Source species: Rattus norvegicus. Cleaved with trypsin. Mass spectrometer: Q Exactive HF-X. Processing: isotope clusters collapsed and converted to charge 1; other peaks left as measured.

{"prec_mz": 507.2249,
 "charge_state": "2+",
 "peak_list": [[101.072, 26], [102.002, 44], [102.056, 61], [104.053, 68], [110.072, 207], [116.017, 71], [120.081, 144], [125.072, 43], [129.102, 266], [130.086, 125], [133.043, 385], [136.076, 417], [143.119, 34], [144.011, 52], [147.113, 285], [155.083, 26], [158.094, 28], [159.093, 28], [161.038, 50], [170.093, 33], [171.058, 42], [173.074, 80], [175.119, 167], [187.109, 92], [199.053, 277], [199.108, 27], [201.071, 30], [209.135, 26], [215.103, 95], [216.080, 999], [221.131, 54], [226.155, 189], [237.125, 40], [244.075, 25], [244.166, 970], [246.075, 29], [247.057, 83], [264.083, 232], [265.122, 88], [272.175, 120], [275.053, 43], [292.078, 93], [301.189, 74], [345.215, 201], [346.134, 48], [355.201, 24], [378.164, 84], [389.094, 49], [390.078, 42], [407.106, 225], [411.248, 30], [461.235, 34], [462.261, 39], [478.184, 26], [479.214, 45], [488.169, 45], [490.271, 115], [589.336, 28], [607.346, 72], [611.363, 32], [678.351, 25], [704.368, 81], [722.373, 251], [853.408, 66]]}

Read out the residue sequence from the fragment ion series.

The precursor's neutral mass is 1012.435 Da, given m/z 507.2249 and charge 2+.

y ions: C-terminus first, starting mass water plus a proton (19.018):
y1 147.113: +128.095 = K
y2 244.166: +97.053 = P
y3 345.215: +101.049 = T
y5 607.346: +262.131 = a gap, perhaps V + Y
y6 722.373: +115.027 = D
y7 853.408: +131.035 = M
Remaining mass between the last y ion and MH+: 160.03 = C(+57.02)

b series from the N-terminal end, starting value H+ (1.007):
b2 292.078: +291.071 = a gap, perhaps C(+57.02) + M
b3 407.106: +115.028 = D

Combined: C[+57.0215]MD<gap 262.131>TPK. These steps give only the mass of each gap.

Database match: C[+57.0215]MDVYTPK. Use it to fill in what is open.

262.131 = VY (calculated 262.132)
Total: 1012.436 Da calculated, 1012.435 Da from the precursor.

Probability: 0.99
Annotation:
147.11 → y1
244.17 → y2
345.22 → y3
607.35 → y5
722.37 → y6
853.41 → y7
292.08 → b2
407.11 → b3
129.10 → y1-H2O
130.09 → y1-NH3
226.16 → y2-H2O
490.27 → y4-H2O
589.34 → y5-H2O
704.37 → y6-H2O
389.09 → b3-H2O
133.04 → a1
264.08 → a2
187.11 → DV-CO internal
199.11 → TP internal
215.10 → DV internal
378.16 → DVY internal
479.21 → DVYT internal
104.05 → M immonium
136.08 → Y immonium